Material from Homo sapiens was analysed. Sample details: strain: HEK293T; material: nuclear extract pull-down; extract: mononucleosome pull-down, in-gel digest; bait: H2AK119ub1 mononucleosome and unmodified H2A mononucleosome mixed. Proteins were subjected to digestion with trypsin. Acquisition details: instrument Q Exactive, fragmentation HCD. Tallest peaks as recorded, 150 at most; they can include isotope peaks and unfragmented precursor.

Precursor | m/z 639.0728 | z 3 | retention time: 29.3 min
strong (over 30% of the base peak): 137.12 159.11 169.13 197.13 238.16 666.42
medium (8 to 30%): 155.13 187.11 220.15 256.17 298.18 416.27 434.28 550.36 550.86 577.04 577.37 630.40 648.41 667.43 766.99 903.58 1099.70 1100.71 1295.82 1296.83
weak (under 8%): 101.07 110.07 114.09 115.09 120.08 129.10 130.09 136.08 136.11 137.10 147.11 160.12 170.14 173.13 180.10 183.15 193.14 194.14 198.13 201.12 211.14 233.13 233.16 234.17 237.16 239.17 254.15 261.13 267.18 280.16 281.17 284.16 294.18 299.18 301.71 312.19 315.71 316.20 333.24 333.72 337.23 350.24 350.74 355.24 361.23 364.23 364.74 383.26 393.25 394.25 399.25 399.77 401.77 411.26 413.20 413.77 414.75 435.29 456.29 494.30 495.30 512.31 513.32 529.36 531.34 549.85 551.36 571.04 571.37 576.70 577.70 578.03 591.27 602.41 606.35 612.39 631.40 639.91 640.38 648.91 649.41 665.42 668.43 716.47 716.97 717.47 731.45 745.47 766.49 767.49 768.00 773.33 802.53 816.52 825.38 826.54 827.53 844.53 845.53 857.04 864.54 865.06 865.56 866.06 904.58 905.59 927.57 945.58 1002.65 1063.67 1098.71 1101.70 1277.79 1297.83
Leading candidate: SVPVTK(+8.01)PVPVTK(+8.01)PITVTK(+8.01)
Estimated confidence: 0.99
Mods: a heavy SILAC label on K6, a heavy SILAC label on K12 and a heavy SILAC label on K18
Error: -0.7 ppm
Share of listed intensity explained: 83%
From protein: Zinc finger protein 512B (ZNF512B, Q96KM6)
Taxon: Homo sapiens
Labelled peaks: 137.12 (y1-H2O); 155.13 (y1); 159.11 (a2); 160.12 (a2 isotope); 169.13 (int(VP-CO)); 170.14 (int(VP-CO) isotope); 173.13 (int(VT-CO)); 183.15 (int(PI-CO)); 187.11 (b2); 197.13 (int(VP)); 198.13 (int(VP) isotope); 201.12 (int(VT)); 211.14 (int(PI)); 234.17 (int(K(+8.01)P)); 238.16 (y2-H2O); 239.17 (y2-H2O isotope); 256.17 (y2); 280.16 (int(PVT-H2O)); 281.17 (int(PVT-H2O) isotope); 284.16 (b3); 294.18 (int(PVP)); 298.18 (int(PVT)); 299.18 (int(PVT) isotope); 312.19 (int(PIT)); 333.24 (int(K(+8.01)PV)); 333.72 (y6^2+); 337.23 (y3-H2O); 355.24 (y3); 393.25 (int(PVPV)); 394.25 (int(PVPV) isotope); 401.77 (y7^2+); 411.26 (int(PITV)); 434.28 (int(PVTK(+8.01))); 435.29 (int(PVTK(+8.01)) isotope); 456.29 (y4); 494.30 (int(PVPVT)); 495.30 (int(PVPVT) isotope); 512.31 (int(PITVT)); 513.32 (int(PITVT) isotope); 531.34 (int(PVTK(+8.01)P)); 550.36 (y10^2+); 550.86 (y10^2+ isotope); 551.36 (y10^2+ 2nd isotope); 577.04 (y16^3+); 577.37 (y16^3+ isotope); 577.70 (y16^3+ 2nd isotope); 578.03 (y16^3+ 3rd isotope); 630.40 (int(PVTK(+8.01)PV)); 648.41 (y12^2+); 648.91 (y12^2+ isotope); 649.41 (y12^2+ 2nd isotope); 666.42 (y6); 667.43 (y6 isotope); 668.43 (y6 2nd isotope); 716.47 (y13^2+); 716.97 (y13^2+ isotope); 717.47 (y13^2+ 2nd isotope); 766.99 (y14^2+); 767.49 (y14^2+ isotope); 768.00 (y14^2+ 2nd isotope); 802.53 (y7); 816.52 (y15^2+); 865.06 (y16^2+); 865.56 (y16^2+ isotope); 866.06 (y16^2+ 2nd isotope); 903.58 (y8); 904.58 (y8 isotope); 1002.65 (y9); 1099.70 (y10); 1100.71 (y10 isotope); 1295.82 (y12); 1296.83 (y12 isotope); 1297.83 (y12 2nd isotope)